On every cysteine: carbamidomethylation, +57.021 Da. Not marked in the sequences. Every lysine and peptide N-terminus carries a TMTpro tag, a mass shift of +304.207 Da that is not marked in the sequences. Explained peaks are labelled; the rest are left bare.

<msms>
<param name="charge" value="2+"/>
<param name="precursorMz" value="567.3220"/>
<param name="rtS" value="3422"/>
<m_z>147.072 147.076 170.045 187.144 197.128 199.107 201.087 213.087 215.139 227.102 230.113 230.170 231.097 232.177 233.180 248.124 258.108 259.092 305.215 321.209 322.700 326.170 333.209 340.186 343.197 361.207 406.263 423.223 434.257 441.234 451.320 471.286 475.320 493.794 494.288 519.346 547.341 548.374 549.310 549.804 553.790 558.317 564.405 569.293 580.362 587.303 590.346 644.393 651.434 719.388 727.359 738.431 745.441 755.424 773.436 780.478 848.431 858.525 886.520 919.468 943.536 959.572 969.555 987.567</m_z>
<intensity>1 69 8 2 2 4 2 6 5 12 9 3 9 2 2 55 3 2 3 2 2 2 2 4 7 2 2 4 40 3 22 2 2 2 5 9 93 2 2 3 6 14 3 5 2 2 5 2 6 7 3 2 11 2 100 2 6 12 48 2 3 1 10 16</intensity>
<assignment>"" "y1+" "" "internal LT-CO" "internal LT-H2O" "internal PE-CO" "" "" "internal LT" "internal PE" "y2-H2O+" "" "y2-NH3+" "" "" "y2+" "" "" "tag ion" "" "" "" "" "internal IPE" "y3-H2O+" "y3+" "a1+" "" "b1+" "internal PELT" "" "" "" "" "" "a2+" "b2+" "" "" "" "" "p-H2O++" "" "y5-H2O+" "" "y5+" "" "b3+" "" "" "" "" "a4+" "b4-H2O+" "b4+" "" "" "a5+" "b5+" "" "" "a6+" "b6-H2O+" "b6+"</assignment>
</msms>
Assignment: EIPELTQ
How sure: 0.99
PTMs: only the fixed ones
Mass error: -0.5 ppm
Bonds covered: 6 of 6
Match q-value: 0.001
Measured neutral mass: 1132.629 Da

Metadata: The sample is from Mus musculus. Experimental condition: extract: streptavidin-enriched biotinylated proteins; fraction: fraction 1. Digested with trypsin. The method of fragmentation was HCD.